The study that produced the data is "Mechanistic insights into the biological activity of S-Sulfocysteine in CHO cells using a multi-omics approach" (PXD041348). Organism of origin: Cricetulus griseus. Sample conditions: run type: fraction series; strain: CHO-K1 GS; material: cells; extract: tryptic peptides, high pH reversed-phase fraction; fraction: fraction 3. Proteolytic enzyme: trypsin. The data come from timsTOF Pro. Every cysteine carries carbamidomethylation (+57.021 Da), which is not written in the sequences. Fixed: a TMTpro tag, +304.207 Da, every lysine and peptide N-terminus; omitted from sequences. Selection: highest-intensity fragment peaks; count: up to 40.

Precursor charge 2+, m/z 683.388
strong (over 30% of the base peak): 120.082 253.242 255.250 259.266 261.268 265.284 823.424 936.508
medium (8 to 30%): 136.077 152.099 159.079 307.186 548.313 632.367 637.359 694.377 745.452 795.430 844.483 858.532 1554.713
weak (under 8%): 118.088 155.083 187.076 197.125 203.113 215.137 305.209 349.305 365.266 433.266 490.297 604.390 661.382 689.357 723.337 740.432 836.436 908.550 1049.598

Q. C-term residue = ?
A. Valine, i.e. V.

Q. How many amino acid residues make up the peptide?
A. Residue count: 10.

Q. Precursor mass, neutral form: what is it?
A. Neutral mass: 1364.761 Da; formula: (m/z − 1.00728) × 2.

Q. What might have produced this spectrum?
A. QGFGELLQAV
ID confidence: secure, 99%
Runners-up: none

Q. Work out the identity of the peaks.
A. 118.088 -> y1; 120.082 -> immonium F; 433.266 -> b1; 490.297 -> b2; 637.359 -> b3; 694.377 -> b4; 795.430 -> a5; 823.424 -> b5; 936.508 -> b6; 1049.598 -> b7

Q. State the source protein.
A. DNA repair nuclease/redox regulator APEX1 (APE, Q9Z2J2), residues 237 to 246.